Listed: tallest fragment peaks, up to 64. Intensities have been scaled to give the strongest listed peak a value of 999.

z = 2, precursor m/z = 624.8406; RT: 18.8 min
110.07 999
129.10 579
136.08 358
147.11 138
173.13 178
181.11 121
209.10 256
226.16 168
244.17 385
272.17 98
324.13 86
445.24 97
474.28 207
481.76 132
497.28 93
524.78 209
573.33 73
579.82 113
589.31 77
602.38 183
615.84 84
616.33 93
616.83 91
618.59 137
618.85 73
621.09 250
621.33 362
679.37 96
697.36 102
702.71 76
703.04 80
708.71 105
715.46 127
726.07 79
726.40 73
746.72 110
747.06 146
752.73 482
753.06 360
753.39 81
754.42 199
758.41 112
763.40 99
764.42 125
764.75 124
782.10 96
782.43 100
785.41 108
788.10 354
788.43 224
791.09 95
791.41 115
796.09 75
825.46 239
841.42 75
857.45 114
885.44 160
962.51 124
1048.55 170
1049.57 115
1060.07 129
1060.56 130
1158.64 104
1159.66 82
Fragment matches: y5 474.28 | y6 602.38 | y7 715.46 | y10 1048.55 | y10++ 524.78 | a2 173.13 | precursor-H2O++ 615.84 | precursor-NH3++ 616.33
Best match: SLSDMLKGKGGR (fairly confident, 90%)
Theoretical neutral mass: 1247.6656 Da | Mass error: +0.8 ppm | Intensity explained: 12% | Cleavages seen: 4 of 11 | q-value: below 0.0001 | Neutral mass: 1247.667 Da | Residues the ladder does not order: S1-L2, S3-M5, G8-R12

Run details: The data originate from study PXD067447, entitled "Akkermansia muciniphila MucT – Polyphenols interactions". Sampled organism(s): Akkermansia muciniphila ATCC BAA-835. Experimental condition: strain: MucT (ATCC BAA-835); material: cells; medium: basal medium; treatment: vehicle control; time: 21 h. Peptides were produced with trypsin as the protease. Measured on Orbitrap Exploris 480 (HCD).